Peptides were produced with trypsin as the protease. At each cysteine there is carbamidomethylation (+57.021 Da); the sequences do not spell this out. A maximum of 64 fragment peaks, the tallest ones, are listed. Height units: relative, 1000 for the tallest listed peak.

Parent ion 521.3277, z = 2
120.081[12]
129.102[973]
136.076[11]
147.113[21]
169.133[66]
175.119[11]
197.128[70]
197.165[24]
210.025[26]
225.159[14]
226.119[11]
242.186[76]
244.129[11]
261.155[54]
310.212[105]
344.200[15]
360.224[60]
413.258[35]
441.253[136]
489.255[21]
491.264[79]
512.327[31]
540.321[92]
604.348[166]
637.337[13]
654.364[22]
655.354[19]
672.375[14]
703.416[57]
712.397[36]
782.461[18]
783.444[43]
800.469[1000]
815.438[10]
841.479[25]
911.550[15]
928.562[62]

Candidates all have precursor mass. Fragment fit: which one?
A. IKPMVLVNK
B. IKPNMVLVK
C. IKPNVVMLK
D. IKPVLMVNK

IKPVLMVNK (D). How many b and y ions does each candidate match? 7 for A, 5 for B, 6 for C and 9 for D.

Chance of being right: 0.99
Ions assigned: 129.10 = y1-H2O+ | 147.11 = y1+ | 169.13 = int(PV-CO) | 197.13 = int(PV) | 225.16 = b2-NH3+ | 242.19 = b2+ | 244.13 = y2-NH3+ | 261.16 = y2+ | 310.21 = int(PVL) | 344.20 = int(VLM) | 360.22 = y3+ | 441.25 = int(PVLM) | 491.26 = y4+ | 512.33 = precursor-H2O++ | 540.32 = int(PVLMV) | 604.35 = y5+ | 654.36 = int(PVLMVN) | 703.42 = y6+ | 783.44 = y7-NH3+ | 800.47 = y7+ | 928.56 = y8+